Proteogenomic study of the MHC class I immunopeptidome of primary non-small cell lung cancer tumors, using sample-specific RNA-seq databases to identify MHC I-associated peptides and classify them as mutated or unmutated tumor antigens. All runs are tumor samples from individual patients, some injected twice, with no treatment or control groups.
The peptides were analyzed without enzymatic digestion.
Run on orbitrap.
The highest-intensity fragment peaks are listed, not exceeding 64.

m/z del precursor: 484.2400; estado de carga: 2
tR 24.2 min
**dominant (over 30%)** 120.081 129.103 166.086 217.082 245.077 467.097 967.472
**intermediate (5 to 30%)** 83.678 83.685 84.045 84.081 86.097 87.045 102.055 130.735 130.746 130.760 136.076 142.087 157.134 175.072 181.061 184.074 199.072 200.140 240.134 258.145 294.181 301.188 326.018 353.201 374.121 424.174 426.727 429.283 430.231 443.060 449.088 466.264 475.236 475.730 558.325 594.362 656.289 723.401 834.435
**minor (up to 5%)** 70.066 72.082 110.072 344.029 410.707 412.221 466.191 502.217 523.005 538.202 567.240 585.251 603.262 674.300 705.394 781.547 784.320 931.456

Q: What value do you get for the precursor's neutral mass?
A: 966.465 Da [(m/z − 1.00728) × 2].

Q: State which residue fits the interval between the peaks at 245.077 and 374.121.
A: The residue mass of glutamate (E) is 129.043, which matches the gap of 129.044.

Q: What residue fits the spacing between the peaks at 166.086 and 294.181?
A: The residue matching the gap of 128.095 is lysine (K), residue mass 128.095.

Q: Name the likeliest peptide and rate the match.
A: DEEKTAKF
Posterior probability: 99%
Alternatives: none

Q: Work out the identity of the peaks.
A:
967.47	p
217.08	a2
120.08	F immonium
166.09	y1
245.08	b2
84.08	K-NH3 immonium
834.44	y7-H2O
294.18	y2
475.73	p-NH3²⁺
466.26	y4
594.36	y5
429.28	int KTAK
426.73	y7²⁺
723.40	y6
102.06	E immonium
656.29	b6-H2O
374.12	b3
475.24	p-H2O²⁺
353.20	y6-H2O²⁺
430.23	int EKTA
84.05	E-H2O immonium
301.19	int KTA
603.26	b5
674.30	b6
585.25	b5-H2O
502.22	b4
705.39	y6-H2O

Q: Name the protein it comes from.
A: DNA/RNA-binding protein KIN17 (KIN, O60870), residues 165 to 172.